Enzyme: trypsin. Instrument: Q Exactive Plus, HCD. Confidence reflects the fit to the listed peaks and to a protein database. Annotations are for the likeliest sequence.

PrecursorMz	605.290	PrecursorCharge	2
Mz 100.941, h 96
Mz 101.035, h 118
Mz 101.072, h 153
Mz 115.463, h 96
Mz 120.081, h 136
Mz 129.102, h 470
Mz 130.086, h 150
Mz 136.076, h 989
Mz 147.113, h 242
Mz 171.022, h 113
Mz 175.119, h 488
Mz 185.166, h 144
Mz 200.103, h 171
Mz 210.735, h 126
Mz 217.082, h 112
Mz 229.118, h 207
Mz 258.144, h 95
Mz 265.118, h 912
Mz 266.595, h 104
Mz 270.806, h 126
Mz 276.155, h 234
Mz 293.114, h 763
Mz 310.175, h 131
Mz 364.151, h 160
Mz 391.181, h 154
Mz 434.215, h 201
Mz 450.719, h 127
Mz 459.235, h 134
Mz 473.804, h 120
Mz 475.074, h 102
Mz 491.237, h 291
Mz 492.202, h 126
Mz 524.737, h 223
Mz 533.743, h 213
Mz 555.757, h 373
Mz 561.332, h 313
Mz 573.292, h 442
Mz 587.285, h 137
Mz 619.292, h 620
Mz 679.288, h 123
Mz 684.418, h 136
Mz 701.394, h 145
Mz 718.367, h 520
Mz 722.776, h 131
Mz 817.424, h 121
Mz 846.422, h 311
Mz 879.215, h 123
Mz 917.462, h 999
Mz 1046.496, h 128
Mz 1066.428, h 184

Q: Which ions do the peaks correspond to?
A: 101.072 [immonium Q], 136.076 [immonium Y], 175.119 [y1], 200.103 [internal AQ], 265.118 [a2], 293.114 [b2], 364.151 [b3], 434.215 [y3], 450.719 [y8-NH3++], 459.235 [y8++], 492.202 [b4], 619.292 [y5], 718.367 [y6], 846.422 [y7], 917.462 [y8], 1046.496 [y9]

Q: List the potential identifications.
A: {"YEAQVNAMQR": "very high, 99%"}

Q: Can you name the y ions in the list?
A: y1, y3, y5, y6, y7, y8 and y9.

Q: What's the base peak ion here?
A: The identity of the m/z 917.462 peak is y8: the last 8 residues (AQVNAMQR), charge 1+.

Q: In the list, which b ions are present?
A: b2, b3 and b4.

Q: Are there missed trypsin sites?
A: No missed cleavages.